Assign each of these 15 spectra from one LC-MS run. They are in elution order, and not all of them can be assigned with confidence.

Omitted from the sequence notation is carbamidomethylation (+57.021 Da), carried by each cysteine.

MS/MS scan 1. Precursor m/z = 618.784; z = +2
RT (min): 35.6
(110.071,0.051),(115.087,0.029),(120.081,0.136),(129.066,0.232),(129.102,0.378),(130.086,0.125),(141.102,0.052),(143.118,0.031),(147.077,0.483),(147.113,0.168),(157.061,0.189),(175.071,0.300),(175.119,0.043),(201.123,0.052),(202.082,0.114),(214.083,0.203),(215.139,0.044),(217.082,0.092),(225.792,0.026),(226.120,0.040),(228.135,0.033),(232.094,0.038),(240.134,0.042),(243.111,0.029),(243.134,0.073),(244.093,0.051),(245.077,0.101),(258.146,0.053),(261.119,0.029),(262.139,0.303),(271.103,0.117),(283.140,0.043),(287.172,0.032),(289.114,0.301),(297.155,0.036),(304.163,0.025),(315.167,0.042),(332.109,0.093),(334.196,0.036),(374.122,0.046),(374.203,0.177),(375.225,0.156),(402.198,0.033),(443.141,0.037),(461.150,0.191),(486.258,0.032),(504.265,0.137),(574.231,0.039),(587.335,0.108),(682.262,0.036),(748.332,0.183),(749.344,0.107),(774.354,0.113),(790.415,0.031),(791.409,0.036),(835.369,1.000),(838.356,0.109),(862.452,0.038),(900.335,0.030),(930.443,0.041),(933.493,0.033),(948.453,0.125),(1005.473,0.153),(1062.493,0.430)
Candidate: SSGGLSEDEIDK, probability 99%
Peak assignments:
129.102,y1-H2O
130.086,y1-NH3
147.077,a2
147.113,y1
157.061,b2-H2O
175.071,b2
201.123,internal LS
202.082,internal SGG
214.083,b3-H2O
215.139,internal EI-CO
217.082,internal SE
228.135,internal GGL
232.094,b3
240.134,internal GLS-H2O
243.134,internal EI
245.077,internal ED
258.146,internal GLS
261.119,a4
262.139,y2
271.103,b4-H2O
289.114,b4
315.167,internal SGGL
332.109,internal SED
374.122,internal EDE
374.203,a5
375.225,y3
402.198,b5
461.150,internal SEDE
486.258,y4-H2O
504.265,y4
748.332,y6
835.369,y7
930.443,y8-H2O
948.453,y8
1005.473,y9
1062.493,y10

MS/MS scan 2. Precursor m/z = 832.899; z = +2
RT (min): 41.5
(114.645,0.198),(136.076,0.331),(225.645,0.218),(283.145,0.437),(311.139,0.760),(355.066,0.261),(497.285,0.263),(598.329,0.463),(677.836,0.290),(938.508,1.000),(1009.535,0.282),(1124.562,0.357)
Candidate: YFETDAPKDTPGAPR, probability 90%
Peak assignments:
136.076,Y immonium
283.145,a2
311.139,b2
497.285,y5
598.329,y6
677.836,y13^2
938.508,y9
1009.535,y10
1124.562,y11

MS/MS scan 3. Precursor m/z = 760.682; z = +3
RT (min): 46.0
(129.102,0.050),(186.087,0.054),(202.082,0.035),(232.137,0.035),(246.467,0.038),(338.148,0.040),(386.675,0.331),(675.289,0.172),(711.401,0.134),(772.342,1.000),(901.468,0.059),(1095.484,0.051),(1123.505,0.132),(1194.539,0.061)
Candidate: VGGQAETHDDLANSLPPNECR, probability 60%
Peak assignments:
129.102,a2
186.087,internal GQ
202.082,internal NS
338.148,y5^2
386.675,y6^2
675.289,y5
772.342,y6
1123.505,b11
1194.539,b12

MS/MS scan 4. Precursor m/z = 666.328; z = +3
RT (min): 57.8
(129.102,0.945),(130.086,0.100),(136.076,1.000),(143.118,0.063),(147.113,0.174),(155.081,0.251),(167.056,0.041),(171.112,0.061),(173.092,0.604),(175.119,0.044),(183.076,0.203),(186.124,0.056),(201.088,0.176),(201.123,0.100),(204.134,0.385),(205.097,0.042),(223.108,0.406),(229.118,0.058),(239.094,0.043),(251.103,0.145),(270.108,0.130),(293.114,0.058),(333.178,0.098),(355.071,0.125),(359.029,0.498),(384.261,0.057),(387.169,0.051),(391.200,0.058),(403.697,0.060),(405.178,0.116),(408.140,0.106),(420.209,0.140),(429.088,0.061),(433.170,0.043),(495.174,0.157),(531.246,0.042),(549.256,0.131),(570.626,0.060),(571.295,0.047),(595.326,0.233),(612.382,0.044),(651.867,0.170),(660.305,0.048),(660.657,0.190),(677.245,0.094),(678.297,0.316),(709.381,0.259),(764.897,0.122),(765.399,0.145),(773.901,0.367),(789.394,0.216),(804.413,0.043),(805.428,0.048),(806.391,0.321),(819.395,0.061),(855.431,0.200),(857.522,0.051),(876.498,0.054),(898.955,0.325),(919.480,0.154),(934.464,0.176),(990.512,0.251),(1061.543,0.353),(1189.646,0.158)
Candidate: EASYEDIKAAIKEESEGK, probability 99%
Peak assignments:
129.102,y1-H2O
130.086,y1-NH3
136.076,Y immonium
147.113,y1
173.092,a2
183.076,b2-H2O
186.124,y2-H2O
201.088,b2
201.123,internal DI-CO
204.134,y2
223.108,internal SY-CO
229.118,internal DI
251.103,internal SY
270.108,b3-H2O
293.114,internal YE
333.178,y3
384.261,internal IKAA
403.697,y7^2
408.140,internal YED
420.209,y4
433.170,b4-H2O
495.174,internal SYED
531.246,y5-H2O
549.256,y5
570.626,y15^3
595.326,y11^2
651.867,y12^2
660.657,precursor-NH3^3
677.245,b6-H2O
678.297,y6
709.381,y13^2
764.897,y14-H2O^2
765.399,y14-NH3^2
773.901,y14^2
789.394,b14^2
806.391,y7
855.431,y15^2
898.955,y16^2
919.480,y8
934.464,y17^2
990.512,y9
1061.543,y10
1189.646,y11

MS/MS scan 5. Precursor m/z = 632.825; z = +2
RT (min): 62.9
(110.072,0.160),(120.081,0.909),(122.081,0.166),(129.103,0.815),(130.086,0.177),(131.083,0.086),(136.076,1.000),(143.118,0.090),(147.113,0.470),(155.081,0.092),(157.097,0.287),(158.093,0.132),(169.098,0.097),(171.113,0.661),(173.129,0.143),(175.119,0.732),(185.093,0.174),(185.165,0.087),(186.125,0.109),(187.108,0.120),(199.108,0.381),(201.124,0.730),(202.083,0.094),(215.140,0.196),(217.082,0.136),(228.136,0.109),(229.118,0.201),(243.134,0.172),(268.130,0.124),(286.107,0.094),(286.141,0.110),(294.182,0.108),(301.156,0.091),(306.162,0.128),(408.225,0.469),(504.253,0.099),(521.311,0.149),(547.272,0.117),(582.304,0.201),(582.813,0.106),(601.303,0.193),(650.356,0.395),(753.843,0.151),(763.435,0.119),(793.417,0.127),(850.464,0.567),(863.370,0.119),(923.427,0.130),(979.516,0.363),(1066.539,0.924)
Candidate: TPSESLEINFK, probability 99%
Peak assignments:
120.081,F immonium
129.103,y1-H2O
130.086,y1-NH3
147.113,y1
157.097,internal PS-CO
171.113,a2
173.129,internal SL-CO
185.093,internal PS
199.108,b2
201.124,internal SL
215.140,internal LE-CO
217.082,internal SE
228.136,internal IN
243.134,internal LE
268.130,b3-H2O
286.141,b3
294.182,y2
408.225,y3
521.311,y4
582.304,y10^2
650.356,y5
763.435,y6
850.464,y7
979.516,y8
1066.539,y9

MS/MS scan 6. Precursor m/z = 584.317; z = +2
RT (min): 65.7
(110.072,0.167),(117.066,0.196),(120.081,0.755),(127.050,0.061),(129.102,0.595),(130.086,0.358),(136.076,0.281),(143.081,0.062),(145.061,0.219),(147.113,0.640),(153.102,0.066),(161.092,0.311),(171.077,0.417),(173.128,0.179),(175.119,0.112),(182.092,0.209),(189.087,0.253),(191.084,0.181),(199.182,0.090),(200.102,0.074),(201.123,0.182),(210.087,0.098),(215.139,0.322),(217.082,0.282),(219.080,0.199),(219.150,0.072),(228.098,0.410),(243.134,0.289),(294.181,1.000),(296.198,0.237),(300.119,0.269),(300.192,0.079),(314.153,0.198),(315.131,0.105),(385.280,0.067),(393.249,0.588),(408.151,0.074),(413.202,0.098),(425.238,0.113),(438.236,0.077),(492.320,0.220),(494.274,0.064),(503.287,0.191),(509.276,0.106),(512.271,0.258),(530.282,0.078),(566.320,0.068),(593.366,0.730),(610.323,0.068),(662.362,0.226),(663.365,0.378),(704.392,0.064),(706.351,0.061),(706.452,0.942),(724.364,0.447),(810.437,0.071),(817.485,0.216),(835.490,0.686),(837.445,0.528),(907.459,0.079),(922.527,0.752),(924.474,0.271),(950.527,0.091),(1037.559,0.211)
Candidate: GSTSELTVVFK, probability 99%
Peak assignments:
117.066,a2
120.081,F immonium
127.050,b2-H2O
129.102,y1-H2O
130.086,y1-NH3
145.061,b2
147.113,y1
161.092,internal ST-CO
171.077,internal ST-H2O
173.128,internal TV-CO
189.087,internal ST
201.123,internal TV
215.139,internal LT
217.082,internal SE
228.098,b3-H2O
243.134,internal EL
294.181,y2
300.192,internal TVV
315.131,b4-H2O
393.249,y3
492.320,y4
503.287,y9-H2O^2
593.366,y5
706.452,y6
817.485,y7-H2O
835.490,y7
922.527,y8

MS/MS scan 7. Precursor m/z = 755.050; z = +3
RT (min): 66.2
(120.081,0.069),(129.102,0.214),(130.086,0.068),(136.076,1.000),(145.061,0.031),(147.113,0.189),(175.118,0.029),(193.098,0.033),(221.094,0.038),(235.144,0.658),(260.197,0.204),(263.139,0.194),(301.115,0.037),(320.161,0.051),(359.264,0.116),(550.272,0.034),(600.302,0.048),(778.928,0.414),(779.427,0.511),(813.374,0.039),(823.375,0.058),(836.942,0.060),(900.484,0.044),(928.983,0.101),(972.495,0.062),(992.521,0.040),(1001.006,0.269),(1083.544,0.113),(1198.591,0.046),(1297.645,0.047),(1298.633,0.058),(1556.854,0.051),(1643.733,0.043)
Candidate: VYGSGGADPEGNRPGDLYVVLK, probability 90%
Peak assignments:
129.102,y1-H2O
130.086,y1-NH3
136.076,Y immonium
145.061,internal GS
147.113,y1
193.098,internal YG-CO
221.094,internal YG
235.144,a2
260.197,y2
263.139,b2
301.115,internal EGN
320.161,b3
359.264,y3
778.928,y14^2
779.427,y14^2+i
928.983,y18^2
972.495,y19^2
1001.006,y20^2
1556.854,y14

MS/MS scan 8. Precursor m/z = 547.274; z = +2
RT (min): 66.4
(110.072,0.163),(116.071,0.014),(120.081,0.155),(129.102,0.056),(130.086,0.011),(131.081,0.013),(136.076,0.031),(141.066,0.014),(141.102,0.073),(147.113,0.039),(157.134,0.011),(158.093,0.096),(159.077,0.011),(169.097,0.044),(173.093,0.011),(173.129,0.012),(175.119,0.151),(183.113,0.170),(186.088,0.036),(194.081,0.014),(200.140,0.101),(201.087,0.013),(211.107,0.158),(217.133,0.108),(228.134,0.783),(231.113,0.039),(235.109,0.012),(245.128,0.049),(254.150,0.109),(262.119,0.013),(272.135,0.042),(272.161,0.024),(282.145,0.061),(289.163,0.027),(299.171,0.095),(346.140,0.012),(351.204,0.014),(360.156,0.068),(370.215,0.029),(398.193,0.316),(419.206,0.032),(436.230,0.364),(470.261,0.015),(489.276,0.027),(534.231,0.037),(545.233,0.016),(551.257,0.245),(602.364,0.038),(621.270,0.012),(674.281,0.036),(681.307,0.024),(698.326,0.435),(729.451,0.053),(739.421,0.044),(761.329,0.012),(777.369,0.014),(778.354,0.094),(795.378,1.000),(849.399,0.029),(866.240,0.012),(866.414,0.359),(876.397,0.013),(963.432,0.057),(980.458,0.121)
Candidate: LNAPFDFNR, probability 99%
Peak assignments:
120.081,F immonium
141.102,internal AP-CO
158.093,y1-NH3
169.097,internal AP
175.119,y1
186.088,internal NA
200.140,a2
211.107,b2-NH3
217.133,internal PF-CO
228.134,b2
245.128,internal PF
262.119,internal FN
272.135,y2-NH3
282.145,b3-NH3
289.163,y2
299.171,b3
360.156,internal PFD
398.193,y6^2
419.206,y3-NH3
436.230,y3
534.231,y4-NH3
551.257,y4
621.270,internal PFDFN
698.326,y5
777.369,y6-H2O
778.354,y6-NH3
795.378,y6
866.414,y7
963.432,y8-NH3
980.458,y8

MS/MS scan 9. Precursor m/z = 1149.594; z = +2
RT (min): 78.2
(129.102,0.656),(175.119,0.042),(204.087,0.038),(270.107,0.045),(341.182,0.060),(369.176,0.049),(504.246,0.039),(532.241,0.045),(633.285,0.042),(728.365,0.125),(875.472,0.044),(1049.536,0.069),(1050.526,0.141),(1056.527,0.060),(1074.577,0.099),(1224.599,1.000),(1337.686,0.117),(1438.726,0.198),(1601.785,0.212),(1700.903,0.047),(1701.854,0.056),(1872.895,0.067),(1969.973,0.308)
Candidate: SLKPGDVYTIPAGSAFYLENR, probability 90%
Peak assignments:
175.119,y1
270.107,internal PGD
369.176,internal PGDV
532.241,internal PGDVY
633.285,internal PGDVYT
1049.536,y19^2
1056.527,y9
1074.577,b10
1224.599,y11
1337.686,y12
1438.726,y13
1601.785,y14
1872.895,y17
1969.973,y18

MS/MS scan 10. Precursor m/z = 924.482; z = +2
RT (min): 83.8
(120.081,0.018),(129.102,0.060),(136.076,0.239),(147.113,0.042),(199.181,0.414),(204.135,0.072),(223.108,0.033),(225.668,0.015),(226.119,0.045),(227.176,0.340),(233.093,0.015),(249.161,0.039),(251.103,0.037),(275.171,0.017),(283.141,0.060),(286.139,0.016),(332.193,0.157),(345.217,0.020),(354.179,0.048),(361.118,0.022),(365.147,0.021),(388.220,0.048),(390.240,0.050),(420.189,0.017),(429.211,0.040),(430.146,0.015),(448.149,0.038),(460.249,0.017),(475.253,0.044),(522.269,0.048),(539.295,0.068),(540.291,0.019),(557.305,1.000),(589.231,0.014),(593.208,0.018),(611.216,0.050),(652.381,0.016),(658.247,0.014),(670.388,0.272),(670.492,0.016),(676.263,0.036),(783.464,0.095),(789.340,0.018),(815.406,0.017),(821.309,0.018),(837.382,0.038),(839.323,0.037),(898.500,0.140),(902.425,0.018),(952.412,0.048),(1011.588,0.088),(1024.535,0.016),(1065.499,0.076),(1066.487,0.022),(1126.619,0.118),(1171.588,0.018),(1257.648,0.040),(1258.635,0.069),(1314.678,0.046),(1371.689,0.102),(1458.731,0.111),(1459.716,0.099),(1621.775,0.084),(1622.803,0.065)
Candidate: IIYSGGMDLDILPQGAGK, probability 99%
Peak assignments:
129.102,y1-H2O
136.076,Y immonium
147.113,y1
199.181,a2
204.135,y2
223.108,internal YS-CO
226.119,internal PQ
227.176,b2
233.093,internal YS-H2O
251.103,internal YS
275.171,y3
283.141,internal PQG
332.193,y4
354.179,internal PQGA
361.118,internal GGMD
365.147,internal YSGG
390.240,b3
460.249,y5
557.305,y6
670.388,y7
783.464,y8
837.382,b8
898.500,y9
1011.588,y10
1065.499,b10
1126.619,y11
1257.648,y12
1314.678,y13
1371.689,y14
1458.731,y15
1621.775,y16

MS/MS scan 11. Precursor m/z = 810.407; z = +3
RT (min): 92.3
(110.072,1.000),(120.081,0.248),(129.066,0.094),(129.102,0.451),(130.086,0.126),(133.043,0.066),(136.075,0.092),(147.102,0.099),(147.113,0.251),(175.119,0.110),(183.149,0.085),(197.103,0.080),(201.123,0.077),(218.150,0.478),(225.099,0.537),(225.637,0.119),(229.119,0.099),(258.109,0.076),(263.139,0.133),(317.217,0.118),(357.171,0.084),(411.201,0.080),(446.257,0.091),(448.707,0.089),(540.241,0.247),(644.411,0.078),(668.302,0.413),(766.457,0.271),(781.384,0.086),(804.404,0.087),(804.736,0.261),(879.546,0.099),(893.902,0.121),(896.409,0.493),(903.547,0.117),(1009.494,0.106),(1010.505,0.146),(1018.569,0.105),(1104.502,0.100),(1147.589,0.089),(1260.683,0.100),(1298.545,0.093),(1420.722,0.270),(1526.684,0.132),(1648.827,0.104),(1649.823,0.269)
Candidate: HSSVEQIDICEIDKMVVEVAK, probability 99%
Peak assignments:
110.072,H immonium
129.102,y1-H2O
130.086,y1-NH3
133.043,C(cam) immonium
147.113,y1
197.103,a2
201.123,y2-NH3
218.150,y2
225.099,b2
229.119,internal VE
258.109,internal EQ
317.217,y3
411.201,b4
446.257,y4
448.707,b8^2
540.241,b5
668.302,b6
781.384,b7
804.404,precursor-H2O^3
804.736,precursor-NH3^3
896.409,b8
903.547,y8
1009.494,b9
1018.569,y9
1260.683,y11
1298.545,b11
1420.722,y12
1526.684,b13
1648.827,y14

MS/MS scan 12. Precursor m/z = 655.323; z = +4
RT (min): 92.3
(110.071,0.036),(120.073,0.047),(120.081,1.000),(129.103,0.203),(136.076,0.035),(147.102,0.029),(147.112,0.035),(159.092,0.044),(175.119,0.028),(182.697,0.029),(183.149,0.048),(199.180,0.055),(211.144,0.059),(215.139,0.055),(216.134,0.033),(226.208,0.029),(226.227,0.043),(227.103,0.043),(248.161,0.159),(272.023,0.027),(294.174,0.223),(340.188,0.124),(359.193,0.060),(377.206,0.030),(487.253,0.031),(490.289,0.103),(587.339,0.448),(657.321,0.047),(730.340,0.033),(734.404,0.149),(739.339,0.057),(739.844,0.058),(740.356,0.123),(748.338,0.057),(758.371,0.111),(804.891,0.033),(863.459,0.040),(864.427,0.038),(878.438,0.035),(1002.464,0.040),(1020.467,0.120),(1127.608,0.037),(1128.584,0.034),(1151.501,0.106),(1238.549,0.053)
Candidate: EIREETFDMSKEIFEFPLETK, probability 99%
Peak assignments:
120.081,F immonium
129.103,y1-H2O
147.112,y1
183.149,internal PL-CO
211.144,internal PL
215.139,a2
216.134,internal SK
248.161,y2
294.174,y5^2
340.188,internal PLE
359.193,y3-H2O
377.206,y3
487.253,internal EFPL
490.289,y4
587.339,y5
657.321,b5
734.404,y6
739.339,b12-H2O^2
739.844,b12-H2O^2+i
740.356,b6-H2O
748.338,b12^2
758.371,b6
804.891,b13^2
863.459,y7
1002.464,b8-H2O
1020.467,b8
1151.501,b9
1238.549,b10

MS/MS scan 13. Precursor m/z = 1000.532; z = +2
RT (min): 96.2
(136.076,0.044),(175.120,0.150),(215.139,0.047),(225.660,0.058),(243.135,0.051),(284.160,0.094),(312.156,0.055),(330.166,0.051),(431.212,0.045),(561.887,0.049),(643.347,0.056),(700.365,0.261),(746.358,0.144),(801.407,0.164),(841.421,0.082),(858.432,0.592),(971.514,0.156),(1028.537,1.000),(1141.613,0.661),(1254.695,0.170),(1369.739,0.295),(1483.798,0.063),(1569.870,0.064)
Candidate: STLESLDILGLGTGPEIER, probability 99%
Peak assignments:
175.120,y1
215.139,internal TL
243.135,internal LE
284.160,b3-H2O
312.156,internal LES-H2O
330.166,internal LES
431.212,b4
643.347,y5
700.365,y6
746.358,b7
801.407,y7
841.421,b8-H2O
858.432,y8
971.514,y9
1028.537,y10
1141.613,y11
1254.695,y12
1369.739,y13
1569.870,y15

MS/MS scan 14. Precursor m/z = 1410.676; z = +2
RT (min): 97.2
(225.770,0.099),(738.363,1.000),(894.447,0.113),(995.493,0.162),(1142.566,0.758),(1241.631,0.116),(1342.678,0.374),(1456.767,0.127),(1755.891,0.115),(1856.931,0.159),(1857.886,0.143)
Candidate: ESYPTDGTITDNAITVFTGVPTMYAR, probability 90%
Peak assignments:
738.363,y6
894.447,y8
995.493,y9
1142.566,y10
1241.631,y11
1342.678,y12
1755.891,y16
1856.931,y17

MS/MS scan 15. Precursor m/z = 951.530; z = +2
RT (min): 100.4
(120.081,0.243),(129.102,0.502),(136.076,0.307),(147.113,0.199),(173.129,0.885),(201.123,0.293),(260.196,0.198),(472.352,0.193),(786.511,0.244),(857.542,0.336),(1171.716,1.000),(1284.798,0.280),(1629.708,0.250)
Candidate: SISNDTLSNLANTVLVLK, probability 90%
Peak assignments:
129.102,y1-H2O
147.113,y1
173.129,a2
201.123,b2
260.196,y2
472.352,y4
786.511,y7
857.542,y8
1171.716,y11
1284.798,y12

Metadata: Sample from Solanum lycopersicum. Conditions of this sample: strain: Micro-Tom; material: stamens from 10 mm floral buds. Digestion protease: trypsin. Instrument of acquisition: Q Exactive.